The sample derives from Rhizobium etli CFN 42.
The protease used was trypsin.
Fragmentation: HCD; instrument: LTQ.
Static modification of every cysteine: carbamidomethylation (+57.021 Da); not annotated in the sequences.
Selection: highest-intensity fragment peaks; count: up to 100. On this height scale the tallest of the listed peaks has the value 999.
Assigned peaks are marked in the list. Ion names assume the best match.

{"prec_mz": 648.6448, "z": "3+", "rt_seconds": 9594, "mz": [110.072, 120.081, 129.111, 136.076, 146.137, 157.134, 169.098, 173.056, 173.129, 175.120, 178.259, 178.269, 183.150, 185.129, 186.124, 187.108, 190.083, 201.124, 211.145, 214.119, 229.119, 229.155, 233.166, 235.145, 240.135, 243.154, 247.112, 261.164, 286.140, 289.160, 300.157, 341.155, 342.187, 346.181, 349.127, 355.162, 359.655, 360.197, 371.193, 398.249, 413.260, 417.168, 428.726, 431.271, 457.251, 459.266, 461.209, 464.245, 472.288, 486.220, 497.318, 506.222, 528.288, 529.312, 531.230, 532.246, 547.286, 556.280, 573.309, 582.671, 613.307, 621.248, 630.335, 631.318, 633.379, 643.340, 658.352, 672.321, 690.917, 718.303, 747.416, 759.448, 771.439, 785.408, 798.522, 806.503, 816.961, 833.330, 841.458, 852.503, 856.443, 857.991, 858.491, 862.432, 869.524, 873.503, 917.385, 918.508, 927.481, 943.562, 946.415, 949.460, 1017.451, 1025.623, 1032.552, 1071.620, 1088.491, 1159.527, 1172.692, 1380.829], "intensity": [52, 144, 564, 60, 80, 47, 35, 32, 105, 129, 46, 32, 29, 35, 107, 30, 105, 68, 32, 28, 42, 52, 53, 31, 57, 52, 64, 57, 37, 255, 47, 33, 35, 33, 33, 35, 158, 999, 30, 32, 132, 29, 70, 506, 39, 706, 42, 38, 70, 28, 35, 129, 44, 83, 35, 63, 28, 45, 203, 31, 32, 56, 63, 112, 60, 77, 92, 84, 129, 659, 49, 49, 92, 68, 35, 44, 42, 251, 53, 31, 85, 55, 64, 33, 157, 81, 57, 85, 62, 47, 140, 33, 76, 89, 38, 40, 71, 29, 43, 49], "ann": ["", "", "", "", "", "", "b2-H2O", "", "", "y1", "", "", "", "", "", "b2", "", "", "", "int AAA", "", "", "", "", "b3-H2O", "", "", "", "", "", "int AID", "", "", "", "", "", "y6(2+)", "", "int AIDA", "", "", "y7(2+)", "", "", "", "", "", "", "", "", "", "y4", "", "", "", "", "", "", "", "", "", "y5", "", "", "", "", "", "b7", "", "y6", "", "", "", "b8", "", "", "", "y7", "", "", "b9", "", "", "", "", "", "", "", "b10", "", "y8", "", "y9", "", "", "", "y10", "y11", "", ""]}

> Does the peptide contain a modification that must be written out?
Negative.

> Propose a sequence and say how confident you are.
VSAIDADLAAALDPDSEDR
Certainty: almost certain
Next best: -

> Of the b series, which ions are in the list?
b2, b7, b8, b9 and b10.

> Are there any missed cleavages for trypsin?
No.

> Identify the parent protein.
DnaK suppressor protein (RHE_PC00110, Q2K1F6), residues 20 to 38.